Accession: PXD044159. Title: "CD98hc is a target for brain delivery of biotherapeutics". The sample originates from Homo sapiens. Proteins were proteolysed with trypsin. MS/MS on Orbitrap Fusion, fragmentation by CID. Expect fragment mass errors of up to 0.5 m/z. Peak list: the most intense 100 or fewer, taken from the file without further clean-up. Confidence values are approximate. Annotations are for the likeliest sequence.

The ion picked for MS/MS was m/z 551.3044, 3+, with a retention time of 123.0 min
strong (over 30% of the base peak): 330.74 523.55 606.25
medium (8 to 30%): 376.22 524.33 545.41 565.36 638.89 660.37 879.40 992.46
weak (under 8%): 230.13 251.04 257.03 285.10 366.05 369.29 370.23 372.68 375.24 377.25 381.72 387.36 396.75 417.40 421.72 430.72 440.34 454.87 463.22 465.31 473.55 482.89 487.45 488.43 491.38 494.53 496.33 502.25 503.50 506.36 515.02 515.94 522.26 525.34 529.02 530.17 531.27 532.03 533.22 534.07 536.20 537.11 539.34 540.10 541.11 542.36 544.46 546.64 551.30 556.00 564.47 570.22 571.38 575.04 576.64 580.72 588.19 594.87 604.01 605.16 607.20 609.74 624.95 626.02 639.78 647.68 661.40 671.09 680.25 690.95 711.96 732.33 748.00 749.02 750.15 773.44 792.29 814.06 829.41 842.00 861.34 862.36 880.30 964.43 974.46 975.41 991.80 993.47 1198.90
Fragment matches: y1 +K(tmt) at 376.22, y3 +HF at 660.37, y3²⁺ at 330.74, y4 +L at 773.44, y4²⁺ at 387.36, y5²⁺ +S at 430.72, b4 at 606.25, b5 +W at 792.29, b6 +S at 879.40, b7 +L at 992.46, b8²⁺ +H at 565.36, b9²⁺ +F at 638.89, b6-H2O at 861.34, b7-H2O at 974.46, y6²⁺ or y2 at 523.55, precursor-H2O³⁺ at 545.41, y1 isotope at 377.25, b4 isotope at 607.20, y3 isotope at 661.40, b6-H2O isotope at 862.36, b6 isotope at 880.30, b7-H2O isotope at 975.41, b7 isotope at 993.47
Putative peptide: (tmt)-GGFDWSLHFK(tmt)
Chance of being right: 99%
Could also be: -
PTMs: a TMT 6/10/11-plex tag on the N-terminus and a TMT 6/10/11-plex tag on K10; Precursor mass error: -0.6 ppm; Matched intensity: 72%; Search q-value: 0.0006; Species: Homo sapiens; Precursor neutral mass: 1650.891 Da